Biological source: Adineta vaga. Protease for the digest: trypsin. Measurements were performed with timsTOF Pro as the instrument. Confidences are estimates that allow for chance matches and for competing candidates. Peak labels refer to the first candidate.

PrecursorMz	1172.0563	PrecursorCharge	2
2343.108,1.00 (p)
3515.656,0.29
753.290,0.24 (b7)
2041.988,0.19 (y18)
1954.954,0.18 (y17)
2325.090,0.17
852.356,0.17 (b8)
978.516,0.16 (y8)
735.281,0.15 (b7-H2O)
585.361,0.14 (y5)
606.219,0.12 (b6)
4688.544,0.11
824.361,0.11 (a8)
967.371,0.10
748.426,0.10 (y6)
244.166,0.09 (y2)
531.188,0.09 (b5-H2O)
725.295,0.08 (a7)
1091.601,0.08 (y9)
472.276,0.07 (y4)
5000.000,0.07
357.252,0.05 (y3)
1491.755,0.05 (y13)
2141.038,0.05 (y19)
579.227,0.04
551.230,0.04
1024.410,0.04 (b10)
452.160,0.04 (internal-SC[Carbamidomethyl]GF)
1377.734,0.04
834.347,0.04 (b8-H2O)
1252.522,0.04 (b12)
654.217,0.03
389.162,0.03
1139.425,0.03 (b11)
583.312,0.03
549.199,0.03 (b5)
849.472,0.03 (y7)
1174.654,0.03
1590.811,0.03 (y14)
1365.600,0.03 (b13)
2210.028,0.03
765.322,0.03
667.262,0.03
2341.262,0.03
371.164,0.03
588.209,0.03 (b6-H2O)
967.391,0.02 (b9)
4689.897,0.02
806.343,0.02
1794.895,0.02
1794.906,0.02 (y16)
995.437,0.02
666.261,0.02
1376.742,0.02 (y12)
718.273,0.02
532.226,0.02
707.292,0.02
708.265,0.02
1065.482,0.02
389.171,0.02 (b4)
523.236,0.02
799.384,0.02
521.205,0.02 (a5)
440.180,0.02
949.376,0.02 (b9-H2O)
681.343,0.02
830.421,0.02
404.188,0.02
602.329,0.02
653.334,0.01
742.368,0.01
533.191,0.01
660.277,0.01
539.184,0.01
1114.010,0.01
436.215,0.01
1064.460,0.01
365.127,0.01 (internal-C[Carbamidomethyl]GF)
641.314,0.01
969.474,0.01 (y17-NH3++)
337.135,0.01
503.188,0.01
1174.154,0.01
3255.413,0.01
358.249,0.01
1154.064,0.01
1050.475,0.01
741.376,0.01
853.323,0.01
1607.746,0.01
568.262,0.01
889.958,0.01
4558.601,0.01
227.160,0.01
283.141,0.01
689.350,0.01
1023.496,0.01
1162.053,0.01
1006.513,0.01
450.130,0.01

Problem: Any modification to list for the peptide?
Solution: Yes, it bears carbamidomethylation on C5.

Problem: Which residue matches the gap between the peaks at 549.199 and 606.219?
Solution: The residue matching the gap of 57.020 is glycine (G), residue mass 57.021.

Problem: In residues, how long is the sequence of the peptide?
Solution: 21 residues in total.

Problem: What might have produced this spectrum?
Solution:
1. SDVSC[Carbamidomethyl]GFVDGDLIETYLDLPK - 99%

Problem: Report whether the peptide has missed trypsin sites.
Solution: None present.

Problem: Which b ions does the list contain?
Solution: b4, b5, b6, b7, b8, b9, b10, b11, b12 and b13.